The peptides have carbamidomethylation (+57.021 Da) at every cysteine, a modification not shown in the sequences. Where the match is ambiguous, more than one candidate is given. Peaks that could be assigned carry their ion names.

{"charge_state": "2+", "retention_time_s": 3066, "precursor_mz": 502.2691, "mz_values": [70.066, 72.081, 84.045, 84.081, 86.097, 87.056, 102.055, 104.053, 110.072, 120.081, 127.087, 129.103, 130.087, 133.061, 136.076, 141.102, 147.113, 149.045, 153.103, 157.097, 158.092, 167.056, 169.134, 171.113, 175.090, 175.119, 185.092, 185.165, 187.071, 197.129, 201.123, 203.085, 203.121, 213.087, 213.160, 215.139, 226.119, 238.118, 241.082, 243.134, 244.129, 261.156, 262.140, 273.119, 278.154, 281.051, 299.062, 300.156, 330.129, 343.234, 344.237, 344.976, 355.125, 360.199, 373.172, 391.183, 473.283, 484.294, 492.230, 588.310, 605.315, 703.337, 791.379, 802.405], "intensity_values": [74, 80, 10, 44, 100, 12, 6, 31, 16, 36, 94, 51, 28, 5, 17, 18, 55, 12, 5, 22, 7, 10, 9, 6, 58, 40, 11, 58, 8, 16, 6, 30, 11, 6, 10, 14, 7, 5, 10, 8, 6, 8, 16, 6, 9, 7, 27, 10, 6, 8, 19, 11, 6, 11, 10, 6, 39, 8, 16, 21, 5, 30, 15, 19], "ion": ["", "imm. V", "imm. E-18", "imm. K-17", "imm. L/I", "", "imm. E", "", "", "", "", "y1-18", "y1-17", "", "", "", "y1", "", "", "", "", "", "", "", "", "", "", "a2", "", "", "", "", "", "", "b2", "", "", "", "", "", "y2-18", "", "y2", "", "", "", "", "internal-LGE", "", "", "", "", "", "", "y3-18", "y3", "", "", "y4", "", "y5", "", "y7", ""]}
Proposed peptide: VLGEITEDK 99%
Modifications: none; Elemental formula: C43H74N10O17; Calculated monoisotopic mass: 1002.5233 Da; Mass error: +0.3 ppm; Bonds covered: 6 of 8; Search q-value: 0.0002; Observed mass: 1002.524 Da; Order not fixed by the main ion series: V1-L2, G3-E4

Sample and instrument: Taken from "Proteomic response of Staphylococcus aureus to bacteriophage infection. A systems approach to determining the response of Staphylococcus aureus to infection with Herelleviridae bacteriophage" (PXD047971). The origin of the sample is Staphylococcus aureus. Proteins were subjected to digestion with trypsin. Tandem mass spectra were obtained on Q Exactive HF.